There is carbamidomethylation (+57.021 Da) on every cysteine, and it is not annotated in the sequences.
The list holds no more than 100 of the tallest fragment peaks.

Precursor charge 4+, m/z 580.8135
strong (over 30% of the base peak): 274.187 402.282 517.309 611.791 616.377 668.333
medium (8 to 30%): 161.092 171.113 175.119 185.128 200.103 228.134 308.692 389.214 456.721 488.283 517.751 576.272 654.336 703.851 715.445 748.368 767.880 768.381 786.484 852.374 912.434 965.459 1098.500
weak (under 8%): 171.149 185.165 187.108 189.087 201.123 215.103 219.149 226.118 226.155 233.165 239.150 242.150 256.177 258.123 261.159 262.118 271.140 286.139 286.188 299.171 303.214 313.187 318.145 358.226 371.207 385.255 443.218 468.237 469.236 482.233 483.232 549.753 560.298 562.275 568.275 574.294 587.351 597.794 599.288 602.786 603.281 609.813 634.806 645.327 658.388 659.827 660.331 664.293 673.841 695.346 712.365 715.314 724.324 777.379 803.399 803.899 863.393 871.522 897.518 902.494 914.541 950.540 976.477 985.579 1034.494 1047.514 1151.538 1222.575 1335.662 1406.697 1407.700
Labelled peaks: [(161.092, "a2"), (171.113, "int. AV"), (185.128, "int. AI"), (187.108, "int. VD-CO"), (189.087, "b2"), (200.103, "int. AQ"), (215.103, "int. VD"), (256.177, "int. VR"), (258.123, "int. WA"), (262.118, "int. FN"), (271.140, "int. AQA"), (286.188, "y2-NH3"), (299.171, "int. QAV"), (303.214, "y2"), (308.692, "y5²⁺"), (313.187, "int. IAQ"), (318.145, "b3-H2O"), (358.226, "y6²⁺"), (371.207, "int. IWA"), (385.255, "y3-NH3"), (402.282, "y3"), (483.232, "b8²⁺"), (517.309, "y4"), (576.272, "b9²⁺"), (602.786, "b10-H2O²⁺"), (603.281, "b10-NH3²⁺"), (611.791, "b10²⁺"), (616.377, "y5"), (668.333, "b11²⁺"), (703.851, "b12²⁺"), (715.314, "b6"), (715.445, "y6"), (767.880, "b13²⁺"), (768.381, "b13²⁺ 13C"), (786.484, "y7"), (803.399, "b14²⁺"), (803.899, "b14²⁺ 13C"), (852.374, "b7"), (897.518, "y8-NH3"), (914.541, "y8"), (965.459, "b8"), (985.579, "y9"), (1151.538, "b9"), (1222.575, "b10"), (1335.662, "b11"), (1406.697, "b12"), (1407.700, "b12 13C")]
Likeliest peptide: STFNQHHIWAIAQAVVDVRK (0.99)
Molecular formula: C105H162N32O28
Precursor error: +0.5 ppm
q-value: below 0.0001
Protein's organism: Aliivibrio salmonicida
Neutral mass: 2319.225 Da
Stretches of unproven order: S1-T2, F3-H6, R19-K20

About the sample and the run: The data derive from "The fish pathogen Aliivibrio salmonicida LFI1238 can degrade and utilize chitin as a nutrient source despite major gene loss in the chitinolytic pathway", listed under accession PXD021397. Sample species: Aliivibrio salmonicida LFI1238. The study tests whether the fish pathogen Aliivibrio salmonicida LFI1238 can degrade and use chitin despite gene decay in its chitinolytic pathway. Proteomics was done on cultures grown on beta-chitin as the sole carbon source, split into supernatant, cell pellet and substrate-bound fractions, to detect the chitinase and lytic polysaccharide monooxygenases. Recorded for this sample: strain: LFI1238; medium: minimal medium with 1% beta-chitin as sole carbon source; time: mid-exponential phase. The proteins underwent trypsin digestion. Fragment spectra were generated by HCD and measured on Q Exactive.